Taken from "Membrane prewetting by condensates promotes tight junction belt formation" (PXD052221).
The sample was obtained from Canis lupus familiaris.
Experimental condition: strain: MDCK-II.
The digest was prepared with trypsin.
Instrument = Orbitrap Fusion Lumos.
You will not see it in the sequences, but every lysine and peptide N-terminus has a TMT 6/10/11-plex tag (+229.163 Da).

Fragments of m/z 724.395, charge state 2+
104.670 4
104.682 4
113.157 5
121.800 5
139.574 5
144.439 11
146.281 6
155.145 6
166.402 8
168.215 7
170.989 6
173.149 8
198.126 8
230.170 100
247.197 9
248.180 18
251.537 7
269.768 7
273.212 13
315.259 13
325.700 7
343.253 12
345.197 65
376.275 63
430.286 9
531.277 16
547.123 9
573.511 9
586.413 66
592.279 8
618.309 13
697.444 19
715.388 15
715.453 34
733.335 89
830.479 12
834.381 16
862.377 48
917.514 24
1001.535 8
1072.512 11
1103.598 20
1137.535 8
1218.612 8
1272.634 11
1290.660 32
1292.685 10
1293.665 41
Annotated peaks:
tag ion 230.170
b1 345.197
y1 376.275
b2 531.277
y3 586.413
b3 618.309
y4-H2O 697.444
precursor-H2O++ 715.388
y4 715.453
b4 733.335
y5 830.479
a5 834.381
b5 862.377
y6 917.514
b7 1072.512
y7 1103.598
Rank 1: DWSDEPLK
Assignment confidence: 99%
PTMs: only the fixed ones
Elemental formula: C60[13C]8H104N12[15N]2O20
Backbone bonds with an ion: 6 of 7
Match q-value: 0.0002
Order not shown by the fragments: P6-L7